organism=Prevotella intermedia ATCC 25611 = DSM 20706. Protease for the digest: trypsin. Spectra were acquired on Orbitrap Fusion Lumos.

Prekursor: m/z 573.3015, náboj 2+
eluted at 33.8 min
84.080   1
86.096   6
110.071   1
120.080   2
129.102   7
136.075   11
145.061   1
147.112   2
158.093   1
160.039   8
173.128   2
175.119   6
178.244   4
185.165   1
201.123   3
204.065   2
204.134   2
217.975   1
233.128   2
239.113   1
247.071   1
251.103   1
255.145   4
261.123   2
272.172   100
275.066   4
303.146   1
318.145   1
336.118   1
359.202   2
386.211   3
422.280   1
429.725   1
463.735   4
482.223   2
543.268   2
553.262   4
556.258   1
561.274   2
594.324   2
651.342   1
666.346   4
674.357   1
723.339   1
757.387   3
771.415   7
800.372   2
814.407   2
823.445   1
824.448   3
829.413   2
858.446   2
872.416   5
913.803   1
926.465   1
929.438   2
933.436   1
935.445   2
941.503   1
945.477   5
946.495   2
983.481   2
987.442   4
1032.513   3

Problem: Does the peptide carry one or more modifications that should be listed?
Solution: Yes, modified as follows: oxidation on W7.

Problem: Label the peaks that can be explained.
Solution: y1 at 175.119, y2 at 272.172, y3 at 359.202, y4 at 561.274, y5 at 674.357, y6 at 771.415, y6(2+) at 386.211, y7 at 858.446, y7(2+) at 429.725, y8 at 945.477, y9 at 1032.513, b2 at 201.123, y1-NH3 at 158.093, y2-NH3 at 255.145, y4-H2O at 543.268, a2 at 173.128, L/I immonium at 86.096

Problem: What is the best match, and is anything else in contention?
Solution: LSSSPLW(ox)SPR, probability 0.90

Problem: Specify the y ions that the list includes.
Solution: y1, y2, y3, y4, y5, y6, y7, y8 and y9.

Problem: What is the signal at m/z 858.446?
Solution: The annotation at m/z 858.446 is y7, which stands for the last 7 residues (SPLWSPR), charge 1+.

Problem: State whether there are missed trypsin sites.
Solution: None.